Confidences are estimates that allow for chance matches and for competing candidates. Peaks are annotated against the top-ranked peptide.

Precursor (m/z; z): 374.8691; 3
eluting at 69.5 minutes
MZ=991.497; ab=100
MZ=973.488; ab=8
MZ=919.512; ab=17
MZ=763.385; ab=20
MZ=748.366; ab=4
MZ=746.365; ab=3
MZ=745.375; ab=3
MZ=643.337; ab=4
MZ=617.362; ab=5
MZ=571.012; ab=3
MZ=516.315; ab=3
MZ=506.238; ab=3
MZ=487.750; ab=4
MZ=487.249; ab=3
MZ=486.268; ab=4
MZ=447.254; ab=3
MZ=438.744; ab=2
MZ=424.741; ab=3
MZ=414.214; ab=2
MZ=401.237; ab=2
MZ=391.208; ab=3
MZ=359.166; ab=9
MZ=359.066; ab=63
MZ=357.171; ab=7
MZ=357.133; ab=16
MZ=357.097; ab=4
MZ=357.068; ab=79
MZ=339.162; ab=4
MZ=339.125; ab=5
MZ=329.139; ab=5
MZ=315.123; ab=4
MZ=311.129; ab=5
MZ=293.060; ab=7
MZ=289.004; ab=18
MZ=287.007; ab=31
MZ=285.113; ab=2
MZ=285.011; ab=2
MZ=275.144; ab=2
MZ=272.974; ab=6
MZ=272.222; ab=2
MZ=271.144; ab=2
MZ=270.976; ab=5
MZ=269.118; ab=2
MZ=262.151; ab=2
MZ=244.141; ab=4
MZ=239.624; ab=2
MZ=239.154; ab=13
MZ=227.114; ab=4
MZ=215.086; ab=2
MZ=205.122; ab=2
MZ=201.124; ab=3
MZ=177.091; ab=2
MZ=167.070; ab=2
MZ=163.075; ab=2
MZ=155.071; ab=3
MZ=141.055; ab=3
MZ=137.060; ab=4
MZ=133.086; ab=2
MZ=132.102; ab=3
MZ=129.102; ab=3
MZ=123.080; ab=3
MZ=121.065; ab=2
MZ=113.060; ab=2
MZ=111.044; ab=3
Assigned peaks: y1+ +L 132.102, y4+ +RLD 516.315, y5+ +T 617.362, b2+ +SR 244.141, b3+ +D 359.166, b4+ +F 506.238, b6+ +TR 763.385, b8+ +LD 991.497, b2-NH3+ 227.114, b6-H2O+ 745.375, b6-NH3+ 746.365, b8-H2O+ 973.488, b8-H2O++ 487.249, int. TRLD 486.268
Proposed sequence: SRDFTRLDL, 99%
Elemental formula: C48H79N15O16; Calculated mass: 1121.5829 Da; Precursor error: +2.3 ppm; Explained intensity: 32%; Source protein: Polypyrimidine tract-binding protein 3 (PTBP3, O95758); Protein's organism: Homo sapiens; Neutral mass: 1121.585 Da; Order taken from the database: S1-R2, L7-D8

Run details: The analysed material came from Homo sapiens. The peptides under study were measured in the absence of a protease digestion step. Instrument of acquisition: Orbitrap Ascend.